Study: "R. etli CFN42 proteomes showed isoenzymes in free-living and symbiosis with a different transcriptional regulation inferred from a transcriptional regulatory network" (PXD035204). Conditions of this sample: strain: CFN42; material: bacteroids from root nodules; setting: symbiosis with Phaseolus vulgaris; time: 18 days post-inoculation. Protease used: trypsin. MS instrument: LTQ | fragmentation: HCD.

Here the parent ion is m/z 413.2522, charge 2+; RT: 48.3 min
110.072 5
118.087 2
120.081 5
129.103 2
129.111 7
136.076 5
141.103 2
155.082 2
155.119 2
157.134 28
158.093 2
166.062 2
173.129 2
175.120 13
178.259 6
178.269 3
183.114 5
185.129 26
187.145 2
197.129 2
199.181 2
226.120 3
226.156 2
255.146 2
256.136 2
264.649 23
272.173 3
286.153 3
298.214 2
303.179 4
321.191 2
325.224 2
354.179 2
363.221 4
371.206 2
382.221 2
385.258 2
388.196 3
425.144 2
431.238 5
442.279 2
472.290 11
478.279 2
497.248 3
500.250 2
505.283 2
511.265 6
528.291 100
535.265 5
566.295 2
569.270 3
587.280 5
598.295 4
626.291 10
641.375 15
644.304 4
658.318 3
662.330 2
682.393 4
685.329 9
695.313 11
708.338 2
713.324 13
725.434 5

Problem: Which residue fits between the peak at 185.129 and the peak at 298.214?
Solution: Here the gap is 113.085, a match for leucine or isoleucine (L/I) with its residue mass of 113.084.

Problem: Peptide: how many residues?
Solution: 7 residues in total.

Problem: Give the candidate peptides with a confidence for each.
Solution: ALIPQQR
Certainty: near certain

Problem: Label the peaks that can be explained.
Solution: 157.134: a2; 158.093: y1-NH3; 175.120: y1; 185.129: b2; 226.120: int PQ; 256.136: y4-NH3^2+; 264.649: y4^2+; 286.153: y2-NH3; 298.214: b3; 303.179: y2; 321.191: y5^2+; 354.179: int PQQ; 431.238: y3; 511.265: y4-NH3; 528.291: y4; 641.375: y5